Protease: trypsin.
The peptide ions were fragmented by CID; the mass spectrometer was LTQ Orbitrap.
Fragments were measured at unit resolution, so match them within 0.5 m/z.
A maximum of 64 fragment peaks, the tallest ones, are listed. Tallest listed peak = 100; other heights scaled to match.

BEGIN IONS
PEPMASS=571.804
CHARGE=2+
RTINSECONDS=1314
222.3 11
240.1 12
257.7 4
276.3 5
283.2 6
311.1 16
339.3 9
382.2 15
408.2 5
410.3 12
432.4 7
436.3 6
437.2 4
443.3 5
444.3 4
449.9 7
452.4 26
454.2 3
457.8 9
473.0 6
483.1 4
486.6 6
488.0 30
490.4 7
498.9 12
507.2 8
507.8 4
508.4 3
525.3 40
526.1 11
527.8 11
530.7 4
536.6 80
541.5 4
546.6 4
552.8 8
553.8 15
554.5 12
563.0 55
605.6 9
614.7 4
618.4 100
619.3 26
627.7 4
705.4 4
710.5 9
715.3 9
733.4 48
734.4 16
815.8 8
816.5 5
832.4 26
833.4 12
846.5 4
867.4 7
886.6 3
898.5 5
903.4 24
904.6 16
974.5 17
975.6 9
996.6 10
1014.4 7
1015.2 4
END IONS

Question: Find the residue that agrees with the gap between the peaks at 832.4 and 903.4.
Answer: A difference of 71.0 is observed; it matches alanine (A), residue mass 71.0.

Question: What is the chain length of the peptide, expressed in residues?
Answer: 10 residues.

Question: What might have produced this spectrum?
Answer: APAAVDWREK
Match confidence: firm, 99%

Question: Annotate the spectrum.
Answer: 276.3 -> y(2)+, 618.4 -> y(4)+, 733.4 -> y(5)+, 832.4 -> y(6)+, 903.4 -> y(7)+, 452.4 -> y(7)++, 974.5 -> y(8)+, 488.0 -> y(8)++, 536.6 -> y(9)++, 240.1 -> b(3)+, 311.1 -> b(4)+, 410.3 -> b(5)+, 525.3 -> b(6)+, 867.4 -> b(8)+, 996.6 -> b(9)+, 498.9 -> b(9)++, 283.2 -> a(4)+, 382.2 -> a(5)+, 563.0 -> precursor-H2O++, 526.1 -> b(6)+ iso1, 619.3 -> y(4)+ iso1, 734.4 -> y(5)+ iso1, 833.4 -> y(6)+ iso1, 975.6 -> y(8)+ iso1

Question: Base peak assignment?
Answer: The peak at m/z 618.4 is the ion y(4)+, which here means the last 4 residues (WREK), charge 1+.

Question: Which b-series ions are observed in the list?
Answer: b3, b4, b5, b6, b8 and b9.

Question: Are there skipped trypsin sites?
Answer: 1, namely after R8.

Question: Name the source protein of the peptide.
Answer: Cysteine proteinase (P14658), residues 126 to 135.